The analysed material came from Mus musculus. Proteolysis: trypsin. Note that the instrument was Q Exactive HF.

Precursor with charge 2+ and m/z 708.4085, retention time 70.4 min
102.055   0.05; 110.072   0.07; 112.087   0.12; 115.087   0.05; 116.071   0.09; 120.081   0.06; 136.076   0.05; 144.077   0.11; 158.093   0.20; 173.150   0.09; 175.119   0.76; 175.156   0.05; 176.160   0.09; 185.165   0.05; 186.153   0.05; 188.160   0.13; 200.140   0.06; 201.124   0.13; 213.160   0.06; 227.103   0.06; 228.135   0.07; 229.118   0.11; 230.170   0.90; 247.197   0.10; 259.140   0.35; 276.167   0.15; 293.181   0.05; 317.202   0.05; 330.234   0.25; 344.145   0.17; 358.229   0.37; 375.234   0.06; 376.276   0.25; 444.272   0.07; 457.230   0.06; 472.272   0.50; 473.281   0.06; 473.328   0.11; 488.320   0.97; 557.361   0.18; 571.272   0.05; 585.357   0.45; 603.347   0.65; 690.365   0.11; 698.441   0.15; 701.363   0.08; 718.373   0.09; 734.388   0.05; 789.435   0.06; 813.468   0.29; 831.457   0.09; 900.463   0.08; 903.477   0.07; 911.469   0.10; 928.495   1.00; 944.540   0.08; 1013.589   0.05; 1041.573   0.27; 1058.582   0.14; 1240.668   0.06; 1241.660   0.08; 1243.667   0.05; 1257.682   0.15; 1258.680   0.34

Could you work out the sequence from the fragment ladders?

Neutral mass 1414.802 Da (precursor m/z 708.4085, 2+).

The y ladder begins at 19.018 (water plus a proton) and is read from the C-terminus:
y1 175.119: +156.101 = R
y2 276.167: +101.048 = T
y3 375.234: +99.067 = V
y4 488.320: +113.086 = L/I
y5 603.347: +115.027 = D
y6 718.373: +115.026 = D
y7 831.457: +113.084 = L/I
y8 944.540: +113.083 = L/I
y9 1058.582: +114.042 = N
Beyond the last y ion, up to the whole peptide (MH+): 357.23 = Q with the terminal +229.16

b-ion series, N-terminus onward, starting at 1.007 (a proton):
b1 358.229: +357.222 = Q with the terminal +229.16
b2 472.272: +114.043 = N
b3 585.357: +113.085 = L/I
b4 698.441: +113.084 = L/I
b5 813.468: +115.027 = D
b6 928.495: +115.027 = D
b7 1041.573: +113.078 = L/I
Last b ion to MH+ minus water: 356.23 = a stretch that the mass alone does not identify

Matched peptide: (tmt)-QNLLDDLVTR. Calculated mass: 1414.798 Da. These steps cannot tell L from I.

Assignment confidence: 0.99
Ions assigned: {"y1+": 175.119, "y2+": 276.167, "y3+": 375.234, "y4+": 488.320, "y5+": 603.347, "y6+": 718.373, "y7+": 831.457, "y8+": 944.540, "y9+": 1058.582, "b1+": 358.229, "b2+": 472.272, "b3+": 585.357, "b4+": 698.441, "b5+": 813.468, "b6+": 928.495, "b7+": 1041.573, "y1-NH3+": 158.093, "y2-NH3+": 259.140, "b6-NH3+": 911.469, "a1+": 330.234, "a3+": 557.361, "a7+": 1013.589, "int. LV-CO": 185.165, "int. NL-CO": 200.140, "int. VT": 201.124, "int. LV": 213.160, "int. NL": 228.135, "int. LD": 229.118, "int. LDD": 344.145, "int. LLDD": 457.230, "imm(R-NH3)": 112.087, "intact tag": 230.170}